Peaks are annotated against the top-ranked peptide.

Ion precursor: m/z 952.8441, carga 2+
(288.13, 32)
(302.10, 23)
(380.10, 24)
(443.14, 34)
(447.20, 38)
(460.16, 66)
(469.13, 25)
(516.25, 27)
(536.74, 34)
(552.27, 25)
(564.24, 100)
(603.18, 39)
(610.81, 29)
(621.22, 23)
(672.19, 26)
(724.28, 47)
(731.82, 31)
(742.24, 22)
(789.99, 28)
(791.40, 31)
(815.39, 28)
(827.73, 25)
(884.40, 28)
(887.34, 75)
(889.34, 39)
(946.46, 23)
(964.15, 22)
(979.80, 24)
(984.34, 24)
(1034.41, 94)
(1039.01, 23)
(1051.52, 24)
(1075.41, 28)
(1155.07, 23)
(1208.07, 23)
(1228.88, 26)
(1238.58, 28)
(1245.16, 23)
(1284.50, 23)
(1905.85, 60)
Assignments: 724.28 -> y5, 887.34 -> y6, 1034.41 -> y7, 1284.50 -> y9, 443.14 -> b4-H2O
Call: EEDSC[Carbamidomethyl]SYFYC[Carbamidomethyl]MEER
Confidence: 90%
Other contenders: none found
Modified residues: carbamidomethylation on C5 and carbamidomethylation on C10; Cleavages seen: 4 of 13; From protein: Murinoglobulin-1 (Mug1, P28665); Species: Mus musculus

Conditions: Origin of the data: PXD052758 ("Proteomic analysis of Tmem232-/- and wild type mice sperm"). Material from Mus musculus was analysed. Sample details: material: sperm from caudal epididymis; time: 8 weeks old; multiplexed genotypes: Tmem232 knockout and wild type. Digestion was done with trypsin. Data acquired on timsTOF Pro. The software merged each recognised isotope cluster into one peak at charge 1.